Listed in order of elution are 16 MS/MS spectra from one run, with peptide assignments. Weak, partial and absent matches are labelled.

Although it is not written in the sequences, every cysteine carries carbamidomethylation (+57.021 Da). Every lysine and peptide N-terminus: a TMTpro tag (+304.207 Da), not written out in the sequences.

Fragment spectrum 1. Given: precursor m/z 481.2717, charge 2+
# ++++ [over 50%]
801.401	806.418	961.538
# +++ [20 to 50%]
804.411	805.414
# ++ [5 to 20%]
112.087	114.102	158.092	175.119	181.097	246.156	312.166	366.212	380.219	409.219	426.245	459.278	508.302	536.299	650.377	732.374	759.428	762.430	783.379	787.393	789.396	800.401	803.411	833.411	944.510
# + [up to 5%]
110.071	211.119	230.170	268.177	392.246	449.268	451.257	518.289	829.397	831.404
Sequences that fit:
- SGSPGPR 70%
- anything else 30%
Measured neutral mass: 960.529 Da
Fragment assignments:
| m/z | ion |
|---|---|
| 112.087 | Imm-R-NH3 |
| 158.092 | y1-NH3 |
| 175.119 | y1 |
| 312.166 | y3-NH3 |
| 392.246 | b1 |
| 409.219 | y4-NH3 |
| 426.245 | y4 |
| 449.268 | b2 |
| 508.302 | a3 |
| 518.289 | b3-H2O |
| 536.299 | b3 |
| 961.538 | precursor |

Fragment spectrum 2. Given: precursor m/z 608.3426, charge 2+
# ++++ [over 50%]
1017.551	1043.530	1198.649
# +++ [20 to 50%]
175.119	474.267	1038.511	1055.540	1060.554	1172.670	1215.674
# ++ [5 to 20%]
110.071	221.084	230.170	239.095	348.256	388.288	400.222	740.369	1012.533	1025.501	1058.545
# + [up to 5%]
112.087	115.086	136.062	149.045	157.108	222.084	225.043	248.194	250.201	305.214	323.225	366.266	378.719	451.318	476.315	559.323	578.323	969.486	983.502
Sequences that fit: not identified
Measured neutral mass: 1214.671 Da

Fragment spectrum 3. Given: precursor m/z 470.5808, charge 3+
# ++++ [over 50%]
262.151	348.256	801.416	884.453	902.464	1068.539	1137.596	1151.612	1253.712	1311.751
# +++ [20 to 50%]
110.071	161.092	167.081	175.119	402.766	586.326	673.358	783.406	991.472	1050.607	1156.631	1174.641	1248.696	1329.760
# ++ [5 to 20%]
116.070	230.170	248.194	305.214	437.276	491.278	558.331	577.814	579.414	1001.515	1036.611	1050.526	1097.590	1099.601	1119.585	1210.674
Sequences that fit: unassigned
Measured neutral mass: 1408.721 Da

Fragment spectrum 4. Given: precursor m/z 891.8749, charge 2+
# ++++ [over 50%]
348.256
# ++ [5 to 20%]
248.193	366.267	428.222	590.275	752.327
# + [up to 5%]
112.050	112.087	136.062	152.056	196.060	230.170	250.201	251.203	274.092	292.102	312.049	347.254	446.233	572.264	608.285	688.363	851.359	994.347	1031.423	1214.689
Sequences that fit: unknown
Measured neutral mass: 1781.735 Da

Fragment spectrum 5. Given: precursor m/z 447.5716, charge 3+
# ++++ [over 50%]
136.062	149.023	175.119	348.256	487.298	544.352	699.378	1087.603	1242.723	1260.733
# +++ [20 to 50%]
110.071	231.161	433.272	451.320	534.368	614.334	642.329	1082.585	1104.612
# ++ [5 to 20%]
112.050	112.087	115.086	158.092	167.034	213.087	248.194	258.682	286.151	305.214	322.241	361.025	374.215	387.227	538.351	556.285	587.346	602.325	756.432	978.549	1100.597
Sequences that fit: unknown
Measured neutral mass: 1339.693 Da

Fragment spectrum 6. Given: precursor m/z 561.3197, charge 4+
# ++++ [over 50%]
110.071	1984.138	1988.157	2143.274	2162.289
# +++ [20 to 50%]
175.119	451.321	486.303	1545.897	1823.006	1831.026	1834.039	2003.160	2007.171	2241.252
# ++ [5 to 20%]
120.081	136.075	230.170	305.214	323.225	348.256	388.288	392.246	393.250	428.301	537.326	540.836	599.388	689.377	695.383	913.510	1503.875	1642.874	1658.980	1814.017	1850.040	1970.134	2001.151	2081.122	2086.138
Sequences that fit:
- KQASGPERT[+79.9663]IPITR 80%
- KQAS[+79.9663]GPERTIPITR 10%
- anything else 10%
Measured neutral mass: 2241.250 Da
Fragment assignments for the leading candidate:
| m/z | ion |
|---|---|
| 175.119 | y1 |
| 305.214 | tag ion |
| 486.303 | y4 |
| 540.836 | b5++ |
| 599.388 | y5 |
| 1545.897 | b9-H3PO4 |
| 1658.980 | b10-H3PO4 |
| 1970.134 | b13-H3PO4 |

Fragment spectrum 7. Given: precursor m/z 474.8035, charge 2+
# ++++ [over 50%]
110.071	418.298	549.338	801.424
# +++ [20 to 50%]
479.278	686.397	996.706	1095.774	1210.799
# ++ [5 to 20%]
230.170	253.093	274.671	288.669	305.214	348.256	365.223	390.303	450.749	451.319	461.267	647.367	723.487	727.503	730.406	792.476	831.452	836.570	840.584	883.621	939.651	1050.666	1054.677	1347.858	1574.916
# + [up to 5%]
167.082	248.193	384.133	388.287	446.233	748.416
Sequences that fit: not identified
Measured neutral mass: 947.592 Da

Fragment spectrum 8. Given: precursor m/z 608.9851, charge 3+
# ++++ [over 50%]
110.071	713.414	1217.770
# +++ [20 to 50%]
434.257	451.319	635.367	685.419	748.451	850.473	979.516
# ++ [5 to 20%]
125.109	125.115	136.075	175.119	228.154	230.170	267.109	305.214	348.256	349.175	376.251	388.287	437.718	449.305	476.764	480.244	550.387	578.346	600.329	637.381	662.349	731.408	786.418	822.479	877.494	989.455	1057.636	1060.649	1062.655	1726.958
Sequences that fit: no reliable match
Measured neutral mass: 1823.933 Da

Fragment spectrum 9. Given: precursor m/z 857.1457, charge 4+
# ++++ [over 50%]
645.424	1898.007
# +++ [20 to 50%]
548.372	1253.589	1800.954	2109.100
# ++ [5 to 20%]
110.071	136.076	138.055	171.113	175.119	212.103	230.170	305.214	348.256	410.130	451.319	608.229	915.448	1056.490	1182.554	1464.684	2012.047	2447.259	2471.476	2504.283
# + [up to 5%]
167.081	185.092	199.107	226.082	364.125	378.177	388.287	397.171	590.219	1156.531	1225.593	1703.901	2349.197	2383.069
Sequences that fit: unidentified
Measured neutral mass: 3424.554 Da

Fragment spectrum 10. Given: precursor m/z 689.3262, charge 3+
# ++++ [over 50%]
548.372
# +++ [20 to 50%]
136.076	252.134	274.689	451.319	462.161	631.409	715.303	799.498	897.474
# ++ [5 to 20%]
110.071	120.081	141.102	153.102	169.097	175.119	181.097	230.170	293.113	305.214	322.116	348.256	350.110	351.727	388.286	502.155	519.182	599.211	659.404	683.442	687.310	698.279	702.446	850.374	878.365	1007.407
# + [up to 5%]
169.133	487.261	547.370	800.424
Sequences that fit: unassigned
Measured neutral mass: 2064.957 Da

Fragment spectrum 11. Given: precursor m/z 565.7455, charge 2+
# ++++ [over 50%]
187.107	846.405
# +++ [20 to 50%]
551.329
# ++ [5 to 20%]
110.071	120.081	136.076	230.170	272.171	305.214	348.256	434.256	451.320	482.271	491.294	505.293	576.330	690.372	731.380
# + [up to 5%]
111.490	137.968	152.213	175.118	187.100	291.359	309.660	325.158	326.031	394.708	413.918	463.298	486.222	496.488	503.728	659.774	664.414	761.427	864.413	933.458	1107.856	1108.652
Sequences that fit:
- WGS[+79.9663]GGDPA 55%
- anything else 45%
Measured neutral mass: 1129.476 Da
Fragment assignments:
| m/z | ion |
|---|---|
| 187.107 | y2 |
| 305.214 | tag ion |
| 463.298 | a1 |
| 491.294 | b1 |
| 731.380 | b5-H3PO4 |
| 846.405 | b6-H3PO4 |

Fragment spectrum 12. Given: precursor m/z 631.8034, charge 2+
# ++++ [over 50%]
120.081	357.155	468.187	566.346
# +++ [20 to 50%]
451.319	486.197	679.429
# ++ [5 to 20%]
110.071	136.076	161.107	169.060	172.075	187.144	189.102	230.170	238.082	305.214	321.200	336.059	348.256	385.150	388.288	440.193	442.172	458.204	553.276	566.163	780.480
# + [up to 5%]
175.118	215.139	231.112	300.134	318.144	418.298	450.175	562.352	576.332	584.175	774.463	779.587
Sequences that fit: no confident match
Measured neutral mass: 1261.592 Da

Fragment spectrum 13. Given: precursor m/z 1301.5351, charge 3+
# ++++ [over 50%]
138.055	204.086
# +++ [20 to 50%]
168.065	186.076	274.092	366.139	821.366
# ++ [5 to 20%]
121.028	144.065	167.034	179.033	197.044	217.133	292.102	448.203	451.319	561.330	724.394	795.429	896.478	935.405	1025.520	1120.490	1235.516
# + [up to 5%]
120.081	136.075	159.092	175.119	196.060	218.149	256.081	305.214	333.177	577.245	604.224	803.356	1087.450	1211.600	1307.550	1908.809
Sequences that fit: unassigned
Measured neutral mass: 3901.583 Da

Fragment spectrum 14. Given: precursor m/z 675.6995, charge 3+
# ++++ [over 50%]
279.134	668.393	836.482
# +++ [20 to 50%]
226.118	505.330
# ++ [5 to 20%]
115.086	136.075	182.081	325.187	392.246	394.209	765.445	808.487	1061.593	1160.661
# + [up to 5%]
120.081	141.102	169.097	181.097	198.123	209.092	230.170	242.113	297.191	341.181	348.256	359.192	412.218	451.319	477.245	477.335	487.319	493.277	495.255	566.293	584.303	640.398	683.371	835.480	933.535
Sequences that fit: unknown
Measured neutral mass: 2024.077 Da

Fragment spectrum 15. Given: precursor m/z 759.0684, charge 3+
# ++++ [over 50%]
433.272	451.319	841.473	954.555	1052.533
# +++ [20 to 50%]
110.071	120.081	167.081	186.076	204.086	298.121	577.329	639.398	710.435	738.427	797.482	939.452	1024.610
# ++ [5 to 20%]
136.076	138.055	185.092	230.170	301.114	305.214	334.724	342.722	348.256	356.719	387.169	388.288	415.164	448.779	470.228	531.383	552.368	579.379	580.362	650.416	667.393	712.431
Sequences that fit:
- LNDTYVNVGLY[+79.9663]STK 25%
- LNDTYVNVGLYS[+79.9663]TK 5%
- anything else 70%
Measured neutral mass: 2274.183 Da
Fragment assignments for the leading candidate:
| m/z | ion |
|---|---|
| 136.076 | Imm-Y |
| 305.214 | tag ion |
| 451.319 | y1 |
| 552.368 | y2 |
| 639.398 | y3 |
| 1052.533 | y6 |

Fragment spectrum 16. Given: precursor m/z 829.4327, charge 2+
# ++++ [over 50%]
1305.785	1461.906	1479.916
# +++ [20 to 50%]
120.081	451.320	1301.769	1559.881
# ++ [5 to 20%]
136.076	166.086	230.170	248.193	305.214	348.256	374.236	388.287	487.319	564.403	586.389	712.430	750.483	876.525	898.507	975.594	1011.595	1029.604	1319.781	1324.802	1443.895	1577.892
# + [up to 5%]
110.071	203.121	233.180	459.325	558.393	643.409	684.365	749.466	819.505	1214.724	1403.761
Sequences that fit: unidentified
Measured neutral mass: 1656.851 Da

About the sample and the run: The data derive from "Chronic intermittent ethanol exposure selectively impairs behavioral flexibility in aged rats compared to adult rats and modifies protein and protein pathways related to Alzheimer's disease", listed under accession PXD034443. The origin of the sample is Rattus norvegicus. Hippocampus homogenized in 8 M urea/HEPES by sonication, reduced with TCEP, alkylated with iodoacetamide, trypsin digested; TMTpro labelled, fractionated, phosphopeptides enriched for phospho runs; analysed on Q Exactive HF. Experimental condition: material: hippocampus; time: aged (70 weeks old at start); extract: phosphopeptide enrichment; tmt mix: ethanol gavage and water gavage rats; fraction: 4. The peptides come from proteins digested with trypsin. Analysis was carried out on Q Exactive HF.